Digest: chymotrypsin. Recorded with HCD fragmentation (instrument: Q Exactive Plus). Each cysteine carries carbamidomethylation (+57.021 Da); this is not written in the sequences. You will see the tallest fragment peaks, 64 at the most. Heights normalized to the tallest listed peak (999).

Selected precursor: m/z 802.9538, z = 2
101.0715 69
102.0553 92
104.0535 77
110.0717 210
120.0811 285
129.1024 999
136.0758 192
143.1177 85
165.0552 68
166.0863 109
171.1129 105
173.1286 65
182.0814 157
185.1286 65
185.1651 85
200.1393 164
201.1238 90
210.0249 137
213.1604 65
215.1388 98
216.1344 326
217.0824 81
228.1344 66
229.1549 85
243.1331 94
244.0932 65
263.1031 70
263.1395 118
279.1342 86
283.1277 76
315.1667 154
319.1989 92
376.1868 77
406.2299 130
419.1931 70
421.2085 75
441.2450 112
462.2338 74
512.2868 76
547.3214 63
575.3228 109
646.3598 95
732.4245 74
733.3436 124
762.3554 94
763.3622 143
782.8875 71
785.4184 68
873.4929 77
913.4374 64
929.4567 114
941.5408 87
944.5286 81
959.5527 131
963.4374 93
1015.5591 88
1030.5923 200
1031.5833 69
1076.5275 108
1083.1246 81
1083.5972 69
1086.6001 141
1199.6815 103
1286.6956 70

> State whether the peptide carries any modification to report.
No, there is none to report.

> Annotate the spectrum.
319.1989 y3 +KTA, 406.2299 y4 +S, 732.4245 y8, 959.5527 y11 +GGI, 1030.5923 y12 +A, 200.1393 b2 +AK, 315.1667 b3 +D, 462.2338 b4 +F, 575.3228 b5 +L, 646.3598 b6 +A, 873.4929 b9 +GGI, 944.5286 b10 +A, 1015.5591 b11 +A, 1086.6001 b12 +A, 1199.6815 b13 +I, 1286.6956 b14 +S, 941.5408 y11-H2O, 547.3214 a5, 228.1344 internal GGI, 376.1868 internal DFL, 120.0811 imm(F)

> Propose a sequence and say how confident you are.
AKDFLAGGIAAAISKTA (prob. 99%)